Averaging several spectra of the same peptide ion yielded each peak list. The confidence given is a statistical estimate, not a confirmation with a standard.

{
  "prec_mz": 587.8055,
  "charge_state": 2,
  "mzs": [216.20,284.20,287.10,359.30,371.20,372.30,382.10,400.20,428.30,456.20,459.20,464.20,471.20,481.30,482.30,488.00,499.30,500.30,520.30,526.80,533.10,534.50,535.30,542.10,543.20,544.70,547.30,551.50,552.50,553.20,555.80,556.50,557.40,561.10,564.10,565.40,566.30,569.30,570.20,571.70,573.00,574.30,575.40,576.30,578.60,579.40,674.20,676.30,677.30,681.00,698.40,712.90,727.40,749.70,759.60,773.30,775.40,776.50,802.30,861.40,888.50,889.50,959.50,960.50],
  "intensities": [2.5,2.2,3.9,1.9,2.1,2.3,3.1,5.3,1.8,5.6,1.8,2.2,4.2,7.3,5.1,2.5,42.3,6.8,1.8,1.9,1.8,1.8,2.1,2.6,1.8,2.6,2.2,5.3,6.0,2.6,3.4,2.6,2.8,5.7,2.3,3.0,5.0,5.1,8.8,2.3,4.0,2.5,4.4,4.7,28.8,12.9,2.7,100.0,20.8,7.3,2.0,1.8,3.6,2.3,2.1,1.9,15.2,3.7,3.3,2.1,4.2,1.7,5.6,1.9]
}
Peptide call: SQALVPPC(cam)FR 0.99
Mods: carbamidomethylation on C8 | Elemental formula: C52H83N15O14S | Explained intensity: 61% | Bond coverage: 4 of 9 | Protein: 5'-3' exoribonuclease 1 (exo2, P40383) | Location: 585-594 | Protein's organism: Schizosaccharomyces pombe | Residues the ladder does not order: S1-Q2, P6-R10
Annotated peaks: 676.30 y5 | 775.40 y6 | 888.50 y7 | 959.50 y8 | 216.20 b2 | 287.10 b3 | 400.20 b4 | 499.30 b5 | 464.20 y3-H2O | 481.30 b5-H2O | 372.30 a4 | 578.60 parent-H2O++ | 500.30 b5 M+1 | 677.30 y5 M+1 | 776.50 y6 M+1 | 889.50 y7 M+1 | 960.50 y8 M+1

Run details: Taxonomy: Schizosaccharomyces pombe. Method used for fragmentation: CID. Low-resolution MS/MS; allow 0.5 m/z on fragment masses.